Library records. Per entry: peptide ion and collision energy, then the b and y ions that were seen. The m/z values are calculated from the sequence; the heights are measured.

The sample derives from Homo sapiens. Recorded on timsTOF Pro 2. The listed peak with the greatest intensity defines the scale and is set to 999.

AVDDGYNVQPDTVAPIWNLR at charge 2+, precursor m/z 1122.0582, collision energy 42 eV
286.140	999	b3
288.203	352	y2
401.167	429	b4
402.246	352	y3
588.325	471	y4
621.251	415	b6
735.294	563	b7
798.462	239	y6
834.363	274	b8
869.499	63	y7
962.421	260	b9
1059.474	570	b10
1069.615	549	y9
1174.501	408	b11
1281.695	471	y11
1409.754	359	y12
1445.654	302	b14

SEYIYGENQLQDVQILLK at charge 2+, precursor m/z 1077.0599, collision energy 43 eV
380.145	999	b3
493.229	975	b4
614.424	590	y5
656.293	277	b5
828.519	457	y7
842.357	686	b7
956.578	842	y8
1069.662	457	y9

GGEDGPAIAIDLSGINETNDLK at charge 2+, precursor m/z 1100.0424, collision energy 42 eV
513.194	833	b6
584.231	794	b7
590.314	692	y5
697.315	589	b8
768.352	525	b9
833.400	819	y7
881.436	935	b10
1003.505	781	y9
1090.537	628	y10
1109.547	999	b12
1318.649	487	y12
1431.733	577	y13
1502.770	500	y14

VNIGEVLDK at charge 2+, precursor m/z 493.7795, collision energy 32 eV
375.224	864	y3
474.292	528	y4
603.335	471	y5
660.356	999	y6
773.440	864	y7
887.483	606	y8

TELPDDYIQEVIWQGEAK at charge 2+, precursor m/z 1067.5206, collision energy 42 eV
344.182	599	b3
532.273	287	y5
718.352	974	y6
831.436	999	y7
834.352	375	b7
930.504	599	y8
947.436	150	b8
1187.605	724	y10

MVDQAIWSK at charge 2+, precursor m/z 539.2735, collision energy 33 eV
234.145	719	y2
420.224	462	y3
533.308	74	y4
604.345	256	y5
658.323	512	b6
732.404	545	y6
847.431	710	y7
946.499	999	y8

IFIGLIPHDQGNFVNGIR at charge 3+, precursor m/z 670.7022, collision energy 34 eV
261.160	716	b2
345.224	490	y3
374.244	377	b3
431.265	226	b4
459.267	892	y4
544.349	214	b5
558.336	490	y5
628.810	402	y11++
677.337	999	y12++
705.404	459	y6
733.879	540	y13++
790.421	421	y14++
818.931	509	y15++
819.447	352	y7
875.473	295	y16++
876.469	446	y8
949.008	327	y17++
1004.527	327	y9
1006.572	251	b9
1119.554	189	y10
1256.613	415	y11
1353.666	270	y12

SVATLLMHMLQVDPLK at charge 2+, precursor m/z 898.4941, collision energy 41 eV
357.250	397	y3
359.193	999	b4
472.277	518	y4
571.345	120	y5
585.361	915	b6
699.404	132	y6
716.401	120	b7
812.488	433	y7
853.460	373	b8
943.528	409	y8
984.501	373	b9
1080.587	132	y9
1097.585	554	b10
1211.628	759	y10
1225.643	518	b11
1439.739	493	b13
1538.843	806	y13
1649.875	806	b15

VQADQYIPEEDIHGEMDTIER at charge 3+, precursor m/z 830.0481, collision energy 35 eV
228.134	359	b2
299.171	473	b3
414.198	656	b4
518.293	557	y4
542.257	465	b5
600.788	953	y10++
705.320	267	b6
722.822	397	y12++
764.361	359	y6
769.860	534	b13++
787.344	366	y13++
818.404	488	b7
835.870	999	y14++
892.412	755	y15++
893.403	519	y7
950.425	381	y8
973.944	267	y16++
1037.973	519	y17++
1087.484	336	y9
1095.486	412	y18++
1131.005	534	y19++
1670.733	336	y14